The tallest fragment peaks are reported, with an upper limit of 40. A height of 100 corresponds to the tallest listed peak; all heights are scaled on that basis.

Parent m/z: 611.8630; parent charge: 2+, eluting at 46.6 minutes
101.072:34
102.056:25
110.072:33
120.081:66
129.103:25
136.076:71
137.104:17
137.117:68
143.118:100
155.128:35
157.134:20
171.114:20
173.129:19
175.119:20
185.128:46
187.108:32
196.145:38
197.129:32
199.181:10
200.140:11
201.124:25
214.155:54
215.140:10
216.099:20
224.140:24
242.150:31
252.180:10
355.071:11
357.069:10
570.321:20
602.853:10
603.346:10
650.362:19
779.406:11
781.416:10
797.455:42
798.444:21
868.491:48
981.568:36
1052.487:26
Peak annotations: 101.072 -> a1, 185.128 -> y1, 214.155 -> a2, 224.140 -> b2-H2O, 242.150 -> b2, 570.321 -> y6, 602.853 -> p-H2O++, 603.346 -> p-NH3++, 797.455 -> y9, 868.491 -> y10, 981.568 -> y11
Plausible peptides:
  QLLAGGIAGAVSR[Label:13C(6)15N(4)], 85%
Modified residues: a heavy SILAC label on R13 | Formula: C46[13C]6H93N13[15N]4O16 | Theoretical neutral mass: 1221.7069 Da | Cleavages seen: 5 of 12 | Protein match: Mitochondrial adenyl nucleotide antiporter SLC25A24 (SLC25A24, Q6NUK1) | Stretches of unproven order: Q1-L2, G5-I7, A8-S12

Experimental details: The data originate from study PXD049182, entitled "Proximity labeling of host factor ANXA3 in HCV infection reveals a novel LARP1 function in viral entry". Recorded for this sample: organism: Homo sapiens; hepatitis C virus; strain: Huh7.5; material: cell lysate streptavidin pull-down; extract: biotinylated proteins, streptavidin enrichment, in-gel trypsin digest. Proteins were proteolysed with trypsin. MS instrument: Q Exactive | fragmentation: HCD.